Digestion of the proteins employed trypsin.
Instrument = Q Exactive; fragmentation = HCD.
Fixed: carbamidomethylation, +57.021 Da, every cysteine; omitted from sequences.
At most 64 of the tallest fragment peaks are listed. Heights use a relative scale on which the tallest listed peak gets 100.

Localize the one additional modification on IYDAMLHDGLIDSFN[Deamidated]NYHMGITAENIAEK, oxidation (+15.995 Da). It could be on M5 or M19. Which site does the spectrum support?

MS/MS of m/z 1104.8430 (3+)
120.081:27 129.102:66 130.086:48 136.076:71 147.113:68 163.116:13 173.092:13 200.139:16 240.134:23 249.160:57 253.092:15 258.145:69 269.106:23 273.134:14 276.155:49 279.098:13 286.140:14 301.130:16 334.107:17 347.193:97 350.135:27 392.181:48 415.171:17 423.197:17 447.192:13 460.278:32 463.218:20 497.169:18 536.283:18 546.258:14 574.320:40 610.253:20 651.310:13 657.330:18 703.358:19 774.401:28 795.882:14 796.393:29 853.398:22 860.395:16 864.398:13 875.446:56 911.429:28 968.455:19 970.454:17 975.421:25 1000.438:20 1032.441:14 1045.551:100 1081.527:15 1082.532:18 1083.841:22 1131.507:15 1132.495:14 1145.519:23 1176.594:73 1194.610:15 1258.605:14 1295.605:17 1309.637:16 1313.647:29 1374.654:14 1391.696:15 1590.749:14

Ion(s) b8 at 975.421, y11 at 1176.594 and y12 at 1313.647: match for M5, no match for M19. M5 is the modified position, so the peptide reads IYDAM[Oxidation]LHDGLIDSFN[Deamidated]NYHMGITAENIAEK.

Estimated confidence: 0.95
Peak assignments:
- 120.081: immonium F
- 129.102: y1-H2O
- 130.086: y1-NH3
- 136.076: immonium Y
- 147.113: y1
- 173.092: internal TA
- 249.160: a2
- 253.092: internal HD
- 258.145: y2-H2O
- 269.106: internal HM
- 273.134: internal YH-CO
- 276.155: y2
- 279.098: internal YD
- 286.140: internal DGL
- 301.130: internal YH
- 334.107: internal DAM[Oxidation]
- 347.193: y3
- 350.135: internal YDA
- 392.181: b3
- 415.171: internal NYH
- 423.197: internal LHDG
- 447.192: internal DAM[Oxidation]L
- 460.278: y4
- 463.218: b4
- 497.169: internal YDAM[Oxidation]
- 546.258: b5-CH4SO
- 574.320: y5
- 610.253: b5
- 657.330: y12^2
- 703.358: y6
- 774.401: y7
- 795.882: y14^2
- 796.393: b7-CH4SO
- 853.398: y15^2
- 860.395: b7
- 875.446: y8
- 911.429: b8-CH4SO
- 970.454: y17^2
- 975.421: b8
- 1000.438: b17^2
- 1032.441: b9
- 1045.551: y10
- 1081.527: b10-CH4SO
- 1082.532: b10-CH4SO+i
- 1145.519: b10
- 1176.594: y11
- 1194.610: b11-CH4SO
- 1258.605: b11
- 1295.605: y23^2
- 1309.637: b12-CH4SO
- 1313.647: y12
- 1590.749: y14